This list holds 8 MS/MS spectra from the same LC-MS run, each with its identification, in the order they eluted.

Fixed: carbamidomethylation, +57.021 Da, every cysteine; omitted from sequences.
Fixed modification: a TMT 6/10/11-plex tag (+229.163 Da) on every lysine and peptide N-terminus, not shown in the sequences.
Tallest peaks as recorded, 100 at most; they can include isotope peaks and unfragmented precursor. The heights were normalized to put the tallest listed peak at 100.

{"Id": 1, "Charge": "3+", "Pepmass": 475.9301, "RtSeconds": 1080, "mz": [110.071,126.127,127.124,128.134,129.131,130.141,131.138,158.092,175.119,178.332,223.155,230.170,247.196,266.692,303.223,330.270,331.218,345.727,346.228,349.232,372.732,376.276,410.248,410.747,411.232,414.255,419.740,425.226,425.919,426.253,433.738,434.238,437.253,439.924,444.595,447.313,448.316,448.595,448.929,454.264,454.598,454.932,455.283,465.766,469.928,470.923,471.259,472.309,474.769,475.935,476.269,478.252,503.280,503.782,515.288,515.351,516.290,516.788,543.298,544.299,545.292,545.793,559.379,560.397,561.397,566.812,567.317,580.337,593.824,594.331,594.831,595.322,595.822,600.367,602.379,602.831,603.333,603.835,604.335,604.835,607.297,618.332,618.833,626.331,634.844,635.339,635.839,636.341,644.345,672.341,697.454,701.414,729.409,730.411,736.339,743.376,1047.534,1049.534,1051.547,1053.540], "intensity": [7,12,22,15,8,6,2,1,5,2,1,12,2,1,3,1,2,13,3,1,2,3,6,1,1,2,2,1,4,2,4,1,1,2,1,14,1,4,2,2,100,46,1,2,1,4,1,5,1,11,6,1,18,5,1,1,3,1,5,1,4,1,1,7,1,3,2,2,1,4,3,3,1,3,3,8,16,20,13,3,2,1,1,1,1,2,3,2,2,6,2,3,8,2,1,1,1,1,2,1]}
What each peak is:
- y1 +R, 175.119
- y2^2 +K, 266.692
- y4^2 +AS, 345.727
- y5^2 +E, 410.248
- b1 +T, 331.218
- b2 +M[Oxidation], 478.252
- b3 +E, 607.297
- b4 +E, 736.339
- b7^2 +ASK, 626.331
- y1-NH3, 158.092
- y2-NH3, 515.351
- y3-NH3, 602.379
- y6-H2O^2, 465.766
- b2-CH4SO, 414.255
- b3-CH4SO, 543.298
- b4-CH4SO, 672.341
- b5-CH4SO, 743.376
- a1, 303.223
- precursor-CH4SO^3, 454.598
- precursor-H2O^3, 469.928
- whole tag, 230.170
- reporter, 126.127
- reporter, 127.124
- reporter, 128.134
- reporter, 129.131
- reporter, 130.141
- reporter, 131.138
- y4^2 isotope, 346.228
- y5^2 isotope, 410.747
- precursor-CH4SO^3 isotope, 454.932
- b3-CH4SO isotope, 544.299
Proposed sequence: TM[Oxidation]EEASKR (confidence 0.90)
Formula: C53[13C]8H106N14[15N]2O20S
Explained intensity: 54%
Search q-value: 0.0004
Taxon: Homo sapiens
Measured neutral mass: 1424.768 Da

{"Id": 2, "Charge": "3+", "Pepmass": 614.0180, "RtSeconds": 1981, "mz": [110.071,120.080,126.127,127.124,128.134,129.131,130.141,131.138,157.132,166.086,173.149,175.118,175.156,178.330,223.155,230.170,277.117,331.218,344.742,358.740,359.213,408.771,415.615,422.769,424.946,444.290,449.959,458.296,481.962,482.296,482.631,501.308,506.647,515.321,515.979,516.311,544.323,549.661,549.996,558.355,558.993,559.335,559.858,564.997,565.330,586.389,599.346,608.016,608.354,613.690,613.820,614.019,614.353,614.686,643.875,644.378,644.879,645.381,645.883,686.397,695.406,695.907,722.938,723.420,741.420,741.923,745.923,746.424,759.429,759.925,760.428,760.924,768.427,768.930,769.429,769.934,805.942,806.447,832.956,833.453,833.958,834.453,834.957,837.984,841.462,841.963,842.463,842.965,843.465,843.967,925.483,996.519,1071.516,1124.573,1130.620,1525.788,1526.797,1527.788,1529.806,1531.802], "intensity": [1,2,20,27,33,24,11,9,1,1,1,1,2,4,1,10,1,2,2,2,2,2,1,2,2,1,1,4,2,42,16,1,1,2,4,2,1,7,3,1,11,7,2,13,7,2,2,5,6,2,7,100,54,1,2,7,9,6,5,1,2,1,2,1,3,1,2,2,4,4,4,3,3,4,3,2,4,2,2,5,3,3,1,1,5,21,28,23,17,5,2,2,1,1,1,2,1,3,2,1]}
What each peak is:
- y1 +F, 166.086
- y6, 925.483
- y7 +A, 996.519
- y8 +Q, 1124.573
- y9^2 +K, 741.420
- b1 +E, 359.213
- b2^2 +K, 358.740
- b3^2 +Q, 422.769
- b7^2, 722.938
- b9^2 +TE, 837.984
- y2-H2O, 277.117
- a1, 331.218
- precursor-H2O^3, 608.016
- precursor^3, 614.019
- imm(F), 120.080
- whole tag, 230.170
- reporter, 126.127
- reporter, 127.124
- reporter, 128.134
- reporter, 129.131
- reporter, 130.141
- reporter, 131.138
- precursor-H2O^3 isotope, 608.354
- precursor^3 isotope, 614.353
- precursor^3 2nd isotope, 614.686
- y9^2 isotope, 741.923
Proposed sequence: EKQAKGDTEF (confidence 0.90)
Formula: C73[13C]12H137N16[15N]3O25
Explained intensity: 48%
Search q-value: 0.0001
Taxon: Homo sapiens
Measured neutral mass: 1839.032 Da

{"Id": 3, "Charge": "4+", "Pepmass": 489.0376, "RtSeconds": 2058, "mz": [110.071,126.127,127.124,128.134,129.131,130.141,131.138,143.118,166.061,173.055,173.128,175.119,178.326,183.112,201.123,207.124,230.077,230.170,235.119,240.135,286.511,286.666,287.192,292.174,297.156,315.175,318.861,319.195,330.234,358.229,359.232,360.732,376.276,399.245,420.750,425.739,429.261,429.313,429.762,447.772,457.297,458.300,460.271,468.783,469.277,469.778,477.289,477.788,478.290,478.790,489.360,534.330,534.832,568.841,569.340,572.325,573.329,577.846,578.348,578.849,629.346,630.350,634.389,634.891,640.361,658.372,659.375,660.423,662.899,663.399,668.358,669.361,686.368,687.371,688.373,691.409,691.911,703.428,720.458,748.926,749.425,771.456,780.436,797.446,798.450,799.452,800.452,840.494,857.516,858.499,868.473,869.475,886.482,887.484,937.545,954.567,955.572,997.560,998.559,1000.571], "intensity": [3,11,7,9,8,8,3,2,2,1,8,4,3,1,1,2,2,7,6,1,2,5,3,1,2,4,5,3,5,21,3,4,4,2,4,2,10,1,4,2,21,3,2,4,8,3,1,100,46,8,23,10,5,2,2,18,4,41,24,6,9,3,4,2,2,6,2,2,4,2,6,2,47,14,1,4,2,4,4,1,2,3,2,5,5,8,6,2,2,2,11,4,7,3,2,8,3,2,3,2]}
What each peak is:
- y1 +R, 175.119
- y4 +STK, 720.458
- y4^2, 360.732
- y5 +H, 857.516
- y5^2, 429.261
- y5^3, 286.511
- y6 +P, 954.567
- y6^2, 477.788
- y6^3, 318.861
- y7^2 +I, 534.330
- y8^2 +S, 577.846
- y9^2 +L, 634.389
- y10^2 +G, 662.899
- y11^2 +G, 691.409
- y12^2 +D, 748.926
- y13^2 +V, 798.450
- b1 +G, 287.192
- b2 +A, 358.229
- b3 +V, 457.297
- b4 +D, 572.325
- b5 +G, 629.346
- b6 +G, 686.368
- b7 +L, 799.452
- b8 +S, 886.482
- y4-NH3, 703.428
- y5-NH3, 840.494
- y5-NH3^2, 420.750
- y6-NH3, 937.545
- y6-H2O^2, 468.783
- y6-NH3^2, 469.277
- y8-H2O^2, 568.841
- b6-H2O, 668.358
- b8-H2O, 868.473
- a2, 330.234
- a6, 658.372
- a7, 771.456
- DG internal, 173.055
- LS-CO internal, 173.128
- LS-H2O internal, 183.112
- LS internal, 201.123
- PH-CO internal, 207.124
- DGG internal, 230.077
- PH internal, 235.119
- imm(H), 110.071
- whole tag, 230.170
- reporter, 126.127
- reporter, 127.124
- reporter, 128.134
- reporter, 129.131
- reporter, 130.141
- reporter, 131.138
- y6^3 isotope, 319.195
- b2 isotope, 359.232
- y5^2 isotope, 429.762
- b3 isotope, 458.300
- y6-NH3^2 isotope, 469.778
- y6^2 isotope, 478.290
- y6^2 2nd isotope, 478.790
- y7^2 isotope, 534.832
- y8-H2O^2 isotope, 569.340
- b4 isotope, 573.329
- y8^2 isotope, 578.348
- y8^2 2nd isotope, 578.849
- b5 isotope, 630.350
- y9^2 isotope, 634.891
- a6 isotope, 659.375
- y10^2 isotope, 663.399
- b6-H2O isotope, 669.361
- b6 isotope, 687.371
- b6 2nd isotope, 688.373
- y11^2 isotope, 691.911
- y12^2 isotope, 749.425
- b7 isotope, 800.452
- b8-H2O isotope, 869.475
- b8 isotope, 887.484
- y6 isotope, 955.572
Proposed sequence: GAVDGGLSIPHSTKR (confidence 0.99)
Formula: C79[13C]8H147N23[15N]2O25
Explained intensity: 89%
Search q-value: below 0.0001
Taxon: Homo sapiens
Measured neutral mass: 1952.121 Da

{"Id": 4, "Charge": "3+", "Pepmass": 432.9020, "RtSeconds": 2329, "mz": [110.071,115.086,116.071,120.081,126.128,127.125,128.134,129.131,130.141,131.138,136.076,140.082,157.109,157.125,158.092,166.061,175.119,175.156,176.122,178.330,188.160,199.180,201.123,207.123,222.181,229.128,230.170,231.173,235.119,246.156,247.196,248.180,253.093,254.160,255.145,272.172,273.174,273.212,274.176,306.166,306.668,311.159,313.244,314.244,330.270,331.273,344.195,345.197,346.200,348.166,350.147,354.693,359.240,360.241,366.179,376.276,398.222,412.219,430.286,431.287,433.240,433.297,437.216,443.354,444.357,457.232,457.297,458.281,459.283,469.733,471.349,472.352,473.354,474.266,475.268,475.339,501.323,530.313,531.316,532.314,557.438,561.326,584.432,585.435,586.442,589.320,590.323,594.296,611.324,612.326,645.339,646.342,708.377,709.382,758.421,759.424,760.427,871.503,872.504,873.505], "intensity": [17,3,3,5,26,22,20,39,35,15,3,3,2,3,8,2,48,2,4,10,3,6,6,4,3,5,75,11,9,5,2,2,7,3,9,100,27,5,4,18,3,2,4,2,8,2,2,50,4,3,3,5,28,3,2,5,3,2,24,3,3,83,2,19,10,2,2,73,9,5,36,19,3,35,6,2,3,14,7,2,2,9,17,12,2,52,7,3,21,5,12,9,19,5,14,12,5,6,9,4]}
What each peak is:
- y1 +R, 175.119
- y2 +A, 246.156
- y3 +L, 359.240
- y4 +D, 474.266
- y5 +H, 611.324
- y5^2, 306.166
- y6 +P, 708.377
- y6^2, 354.693
- b1 +D, 345.197
- b2 +L, 458.281
- b3 +M, 589.320
- b5^2 +PH, 412.219
- b6^2 +D, 469.733
- y1-H2O, 157.109
- y1-NH3, 158.092
- y2-NH3, 229.128
- y5-NH3, 594.296
- a2, 430.286
- a3, 561.326
- PH-CO internal, 207.123
- PH internal, 235.119
- HD internal, 253.093
- PHD internal, 350.147
- HDL internal, 366.179
- HDLA internal, 437.216
- imm(H), 110.071
- whole tag, 230.170
- reporter, 126.128
- reporter, 127.125
- reporter, 128.134
- reporter, 129.131
- reporter, 130.141
- reporter, 131.138
- y1 isotope, 176.122
- whole tag isotope, 231.173
- y5^2 isotope, 306.668
- b1 isotope, 346.200
- y3 isotope, 360.241
- a2 isotope, 431.287
- b2 isotope, 459.283
- y4 isotope, 475.268
- b3 isotope, 590.323
- y5 isotope, 612.326
- y6 isotope, 709.382
Proposed sequence: DLMPHDLAR (confidence 0.99)
Formula: C53[13C]4H94N15[15N]O16S
Explained intensity: 58%
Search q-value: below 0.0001
Taxon: Homo sapiens
Measured neutral mass: 1295.684 Da

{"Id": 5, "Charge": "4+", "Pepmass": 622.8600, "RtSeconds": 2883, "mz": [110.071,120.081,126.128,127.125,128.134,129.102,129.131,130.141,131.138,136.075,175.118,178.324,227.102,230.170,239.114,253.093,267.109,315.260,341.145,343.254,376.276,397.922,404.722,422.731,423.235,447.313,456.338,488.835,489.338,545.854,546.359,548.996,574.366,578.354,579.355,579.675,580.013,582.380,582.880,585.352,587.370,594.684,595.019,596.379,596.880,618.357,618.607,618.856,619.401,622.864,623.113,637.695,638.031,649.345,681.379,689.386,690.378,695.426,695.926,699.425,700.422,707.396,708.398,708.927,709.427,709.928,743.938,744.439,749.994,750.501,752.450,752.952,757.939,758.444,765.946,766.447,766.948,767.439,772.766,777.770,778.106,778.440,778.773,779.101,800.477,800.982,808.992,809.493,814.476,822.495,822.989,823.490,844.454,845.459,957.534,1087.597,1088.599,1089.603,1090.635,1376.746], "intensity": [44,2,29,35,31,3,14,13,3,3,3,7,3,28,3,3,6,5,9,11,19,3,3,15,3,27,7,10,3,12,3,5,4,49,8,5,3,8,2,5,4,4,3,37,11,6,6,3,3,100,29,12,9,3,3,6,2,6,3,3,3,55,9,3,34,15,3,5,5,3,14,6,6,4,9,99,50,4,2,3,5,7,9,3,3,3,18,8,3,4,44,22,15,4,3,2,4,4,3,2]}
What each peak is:
- y1 +K, 376.276
- y2 +A, 447.313
- y3 +M, 578.354
- y4 +E, 707.396
- y5 +H, 844.454
- y5^2, 422.731
- y6 +L, 957.534
- y9^2 +PEN, 649.345
- b1 +I, 343.254
- b2 +I, 456.338
- b3 +Y, 619.401
- b4^2 +K, 488.835
- b5^2 +N, 545.854
- b6^2 +T, 596.379
- b8^2 +PE, 709.427
- b9^2 +N, 766.447
- b10^2 +L, 822.989
- b11^3 +H, 594.684
- b12^3 +E, 637.695
- b13^3 +M, 681.379
- y4-H2O, 689.386
- b6-H2O^2, 587.370
- b8-H2O^2, 700.422
- b9-NH3^2, 757.939
- b10-NH3^2, 814.476
- a1, 315.260
- precursor-H2O^4, 618.357
- precursor-NH3^4, 618.607
- precursor^4, 622.864
- PE internal, 227.102
- HE-CO internal, 239.114
- HE internal, 267.109
- PEN internal, 341.145
- imm(H), 110.071
- imm(Y), 136.075
- whole tag, 230.170
- reporter, 126.128
- reporter, 127.125
- reporter, 128.134
- reporter, 129.131
- reporter, 130.141
- reporter, 131.138
- y5^2 isotope, 423.235
- b4^2 isotope, 489.338
- b5^2 isotope, 546.359
- y3 isotope, 579.355
- b11^3 isotope, 595.019
- b6^2 isotope, 596.880
- precursor-NH3^4 isotope, 618.856
- precursor^4 isotope, 623.113
- b12^3 isotope, 638.031
- y4 isotope, 708.398
- b8^2 isotope, 709.928
- b9-NH3^2 isotope, 758.444
- b9^2 isotope, 766.948
- b10^2 isotope, 823.490
- y5 isotope, 845.459
Proposed sequence: IIYKNTPENLHEMAK (confidence 0.99)
Formula: C104[13C]12H189N24[15N]3O30S
Explained intensity: 83%
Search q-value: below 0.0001
Taxon: Homo sapiens
Measured neutral mass: 2487.411 Da

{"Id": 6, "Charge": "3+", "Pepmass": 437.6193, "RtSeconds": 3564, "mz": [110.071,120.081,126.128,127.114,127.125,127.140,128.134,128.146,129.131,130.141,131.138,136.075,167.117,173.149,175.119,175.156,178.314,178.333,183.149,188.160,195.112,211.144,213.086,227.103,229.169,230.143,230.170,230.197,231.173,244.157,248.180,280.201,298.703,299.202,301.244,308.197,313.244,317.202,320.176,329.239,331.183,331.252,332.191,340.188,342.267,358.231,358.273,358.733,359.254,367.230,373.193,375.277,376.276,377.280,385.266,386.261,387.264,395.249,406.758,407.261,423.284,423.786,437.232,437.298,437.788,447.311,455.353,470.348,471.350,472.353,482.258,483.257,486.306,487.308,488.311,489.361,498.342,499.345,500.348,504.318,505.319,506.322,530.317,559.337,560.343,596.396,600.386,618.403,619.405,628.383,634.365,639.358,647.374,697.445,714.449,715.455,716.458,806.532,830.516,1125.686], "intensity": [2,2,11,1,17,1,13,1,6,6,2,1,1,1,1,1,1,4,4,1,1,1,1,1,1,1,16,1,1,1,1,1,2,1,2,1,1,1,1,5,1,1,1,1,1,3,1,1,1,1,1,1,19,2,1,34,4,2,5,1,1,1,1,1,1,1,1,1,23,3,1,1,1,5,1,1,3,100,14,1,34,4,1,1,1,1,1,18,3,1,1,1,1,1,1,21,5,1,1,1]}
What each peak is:
- y1 +K, 376.276
- y2 +E, 505.319
- y3 +L, 618.403
- y4 +P, 715.455
- y4^2, 358.231
- y5^2 +P, 406.758
- b1 +V, 329.239
- b2 +G, 386.261
- b3 +L, 499.345
- b4 +P, 596.396
- b6 +PL, 806.532
- y1-NH3, 359.254
- y2-H2O, 487.308
- y2-H2O^2, 244.157
- y3-H2O, 600.386
- y4-H2O, 697.445
- a1, 301.244
- a3, 471.350
- PP-CO internal, 167.117
- LP-CO internal, 183.149
- PP internal, 195.112
- LP internal, 211.144
- LPP internal, 308.197
- PLE internal, 340.188
- whole tag, 230.170
- reporter, 126.128
- reporter, 127.125
- reporter, 128.134
- reporter, 129.131
- reporter, 130.141
- reporter, 131.138
- whole tag isotope, 231.173
- y4^2 isotope, 358.733
- y1 isotope, 377.280
- b2 isotope, 387.264
- y5^2 isotope, 407.261
- a3 isotope, 472.353
- y2-H2O isotope, 488.311
- b3 isotope, 500.348
- y2 isotope, 506.322
- y3 isotope, 619.405
- y4 isotope, 716.458
Proposed sequence: VGLPPLEK (confidence 0.99)
Formula: C56[13C]8H109N11[15N]2O15
Explained intensity: 90%
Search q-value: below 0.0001
Taxon: Homo sapiens
Measured neutral mass: 1309.836 Da

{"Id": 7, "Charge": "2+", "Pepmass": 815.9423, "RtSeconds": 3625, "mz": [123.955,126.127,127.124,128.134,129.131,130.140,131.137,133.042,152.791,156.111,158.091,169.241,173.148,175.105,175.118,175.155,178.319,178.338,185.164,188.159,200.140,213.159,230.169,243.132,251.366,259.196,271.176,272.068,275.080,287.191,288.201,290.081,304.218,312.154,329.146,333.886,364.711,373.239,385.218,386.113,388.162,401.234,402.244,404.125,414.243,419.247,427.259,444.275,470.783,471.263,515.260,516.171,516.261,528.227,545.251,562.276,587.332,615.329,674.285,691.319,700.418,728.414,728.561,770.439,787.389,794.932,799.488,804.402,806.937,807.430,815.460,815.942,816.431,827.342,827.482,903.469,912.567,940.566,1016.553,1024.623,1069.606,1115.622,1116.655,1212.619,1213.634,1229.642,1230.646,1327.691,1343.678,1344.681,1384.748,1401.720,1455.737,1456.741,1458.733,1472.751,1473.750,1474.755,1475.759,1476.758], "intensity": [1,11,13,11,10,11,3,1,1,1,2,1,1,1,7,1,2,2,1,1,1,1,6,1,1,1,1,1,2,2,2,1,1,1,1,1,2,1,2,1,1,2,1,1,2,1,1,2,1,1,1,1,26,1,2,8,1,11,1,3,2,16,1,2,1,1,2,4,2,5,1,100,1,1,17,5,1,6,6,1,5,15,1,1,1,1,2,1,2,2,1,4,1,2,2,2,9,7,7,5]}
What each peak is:
- y1 +R, 175.118
- y2 +L, 288.201
- y3 +N, 402.244
- y4 +C, 562.276
- y5 +E, 691.319
- y6 +I, 804.402
- y7 +V, 903.469
- y8 +L, 1016.553
- y9 +V, 1115.622
- y10 +D, 1230.646
- b1 +G, 287.191
- b2 +N, 401.234
- b3 +D, 516.261
- b4 +V, 615.329
- b5 +L, 728.414
- b6 +V, 827.482
- b7 +I, 940.566
- b8 +E, 1069.606
- b9 +C, 1229.642
- b10 +N, 1343.678
- y1-NH3, 158.091
- y2-NH3, 271.176
- y3-NH3, 385.218
- y4-NH3, 545.251
- y5-NH3, 674.285
- b9-NH3, 1212.619
- a1, 259.196
- a2, 373.239
- a4, 587.332
- a5, 700.418
- a6, 799.488
- a7, 912.567
- precursor-H2O^2, 806.937
- precursor-NH3^2, 807.430
- precursor^2, 815.942
- VL-CO internal, 185.164
- VL internal, 213.159
- IE internal, 243.132
- EC-H2O internal, 272.068
- CN internal, 275.080
- EC internal, 290.081
- NDV internal, 329.146
- ECN-H2O internal, 386.113
- CNL internal, 388.162
- ECN internal, 404.125
- imm(C(cam)), 133.042
- whole tag, 230.169
- reporter, 126.127
- reporter, 127.124
- reporter, 128.134
- reporter, 129.131
- reporter, 130.140
- reporter, 131.137
- b10 isotope, 1344.681
Proposed sequence: GNDVLVIECNLR (confidence 0.99)
Formula: C66[13C]4H120N19[15N]O22S
Explained intensity: 83%
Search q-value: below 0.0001
Taxon: Homo sapiens
Measured neutral mass: 1629.870 Da

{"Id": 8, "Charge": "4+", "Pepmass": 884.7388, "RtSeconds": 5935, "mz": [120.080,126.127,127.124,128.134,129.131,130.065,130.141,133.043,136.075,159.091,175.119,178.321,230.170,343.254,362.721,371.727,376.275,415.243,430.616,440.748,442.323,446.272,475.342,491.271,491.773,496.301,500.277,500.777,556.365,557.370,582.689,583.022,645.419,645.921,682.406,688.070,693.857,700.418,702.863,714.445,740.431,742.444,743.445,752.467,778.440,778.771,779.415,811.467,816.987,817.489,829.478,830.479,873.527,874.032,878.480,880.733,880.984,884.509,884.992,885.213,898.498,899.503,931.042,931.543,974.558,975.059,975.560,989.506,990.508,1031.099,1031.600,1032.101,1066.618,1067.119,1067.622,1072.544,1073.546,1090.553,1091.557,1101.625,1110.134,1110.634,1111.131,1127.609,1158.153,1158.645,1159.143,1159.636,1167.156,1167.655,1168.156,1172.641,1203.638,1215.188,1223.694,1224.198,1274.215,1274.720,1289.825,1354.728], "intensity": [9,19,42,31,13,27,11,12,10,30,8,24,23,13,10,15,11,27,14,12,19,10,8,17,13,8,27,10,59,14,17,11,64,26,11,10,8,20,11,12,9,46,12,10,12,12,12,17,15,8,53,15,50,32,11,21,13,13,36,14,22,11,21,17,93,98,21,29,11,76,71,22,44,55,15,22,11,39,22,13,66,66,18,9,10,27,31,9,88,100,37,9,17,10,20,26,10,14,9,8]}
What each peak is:
- y1 +R, 175.119
- y4 +LTG, 446.272
- y7 +KKE, 1289.825
- y7^2, 645.419
- y7^3, 430.616
- y9^2 +VD, 752.467
- y10^2 +E, 816.987
- y11^2 +I, 873.527
- y11^3, 582.689
- y12^2 +D, 931.042
- y13^2 +S, 974.558
- y14^2 +I, 1031.099
- y15^2 +A, 1066.618
- y16^2 +S, 1110.134
- y16^3, 740.431
- y17^2 +N, 1167.156
- y17^3, 778.440
- y18^2 +L, 1223.694
- y19^2 +T, 1274.215
- b1 +L, 343.254
- b2 +V, 442.323
- b3 +N, 556.365
- b4 +W, 742.444
- b5 +S, 829.478
- b6 +C, 989.506
- b7 +T, 1090.553
- b8 +L, 1203.638
- y16-NH3^2, 1101.625
- y17-H2O^2, 1158.153
- y17-NH3^2, 1158.645
- y18-NH3^2, 1215.188
- b5-H2O, 811.467
- b7-H2O, 1072.544
- a4, 714.445
- imm(C(cam)), 133.043
- imm(W), 159.091
- whole tag, 230.170
- reporter, 126.127
- reporter, 127.124
- reporter, 128.134
- reporter, 129.131
- reporter, 130.141
- b3 isotope, 557.370
- y11^3 isotope, 583.022
- y7^2 isotope, 645.921
- b4 isotope, 743.445
- y17^3 isotope, 778.771
- y10^2 isotope, 817.489
- b5 isotope, 830.479
- y11^2 isotope, 874.032
- y12^2 isotope, 931.543
- y13^2 isotope, 975.059
- y13^2 2nd isotope, 975.560
- b6 isotope, 990.508
- y14^2 isotope, 1031.600
- y14^2 2nd isotope, 1032.101
- y15^2 isotope, 1067.119
- y15^2 2nd isotope, 1067.622
- b7-H2O isotope, 1073.546
- b7 isotope, 1091.557
- y16^2 isotope, 1110.634
- y16^2 2nd isotope, 1111.131
- y17-NH3^2 isotope, 1159.143
- y17-NH3^2 2nd isotope, 1159.636
- y17^2 isotope, 1167.655
- y17^2 2nd isotope, 1168.156
- y18^2 isotope, 1224.198
- y19^2 isotope, 1274.720
Proposed sequence: LVNWSCTLNSAISDIEVDKKELTGR (confidence 0.99)
Formula: C146[13C]12H262N37[15N]3O48S
Explained intensity: 81%
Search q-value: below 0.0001
Taxon: Homo sapiens
Measured neutral mass: 3534.926 Da

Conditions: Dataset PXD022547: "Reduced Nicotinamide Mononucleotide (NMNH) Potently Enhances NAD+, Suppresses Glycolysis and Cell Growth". Species of origin: Homo sapiens. Experimental condition: material: cultured cells. Proteolysis: trypsin. Fragmentation: HCD; instrument: Orbitrap Fusion Lumos.